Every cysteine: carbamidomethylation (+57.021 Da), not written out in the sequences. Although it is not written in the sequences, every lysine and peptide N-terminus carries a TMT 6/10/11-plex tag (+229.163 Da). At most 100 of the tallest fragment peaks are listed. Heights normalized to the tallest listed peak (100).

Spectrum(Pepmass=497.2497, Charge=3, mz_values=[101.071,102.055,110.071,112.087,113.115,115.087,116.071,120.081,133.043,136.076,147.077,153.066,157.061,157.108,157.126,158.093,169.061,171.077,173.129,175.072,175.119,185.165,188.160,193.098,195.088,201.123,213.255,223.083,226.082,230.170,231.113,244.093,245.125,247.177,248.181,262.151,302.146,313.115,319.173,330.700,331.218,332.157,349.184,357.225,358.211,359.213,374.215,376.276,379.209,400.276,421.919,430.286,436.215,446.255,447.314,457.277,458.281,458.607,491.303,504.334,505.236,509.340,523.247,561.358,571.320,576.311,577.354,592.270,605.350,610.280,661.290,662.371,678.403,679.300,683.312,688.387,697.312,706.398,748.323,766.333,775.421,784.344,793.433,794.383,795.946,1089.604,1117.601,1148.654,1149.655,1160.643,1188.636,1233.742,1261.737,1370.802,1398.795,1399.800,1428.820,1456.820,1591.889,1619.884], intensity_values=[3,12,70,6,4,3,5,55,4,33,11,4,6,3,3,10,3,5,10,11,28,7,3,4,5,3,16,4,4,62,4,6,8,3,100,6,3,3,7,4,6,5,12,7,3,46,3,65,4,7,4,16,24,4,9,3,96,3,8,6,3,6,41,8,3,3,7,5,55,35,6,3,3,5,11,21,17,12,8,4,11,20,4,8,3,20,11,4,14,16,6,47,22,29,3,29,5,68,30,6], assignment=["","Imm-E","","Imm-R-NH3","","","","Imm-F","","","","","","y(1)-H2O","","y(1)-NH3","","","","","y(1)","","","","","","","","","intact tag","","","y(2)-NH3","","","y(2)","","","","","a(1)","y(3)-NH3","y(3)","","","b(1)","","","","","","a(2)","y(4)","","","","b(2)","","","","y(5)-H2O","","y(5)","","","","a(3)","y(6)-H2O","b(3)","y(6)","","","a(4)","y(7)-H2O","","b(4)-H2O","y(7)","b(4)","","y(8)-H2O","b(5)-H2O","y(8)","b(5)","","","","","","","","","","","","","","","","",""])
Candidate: EVFTSSSSSSSR (confident)
PTMs: only the fixed ones
Matched intensity: 43%
Bond coverage: 11 of 11
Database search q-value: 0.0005
Protein match: Keratin, type I cytoskeletal 16 (KRT16, P08779)
Species: Homo sapiens
Neutral mass: 1488.727 Da
Residues the ladder does not order: none

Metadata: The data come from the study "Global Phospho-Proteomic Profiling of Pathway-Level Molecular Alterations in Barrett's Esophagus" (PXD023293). Sample origin: Homo sapiens. The sample: material: esophageal biopsy; multiplexed: Barrett's esophagus, paired adjacent normal and non-Barrett's control biopsies. The protein sample was treated with trypsin for digestion. MS used: Q Exactive HF-X. Fragment peaks have been charge-reduced to 1+ wherever their charge could be determined.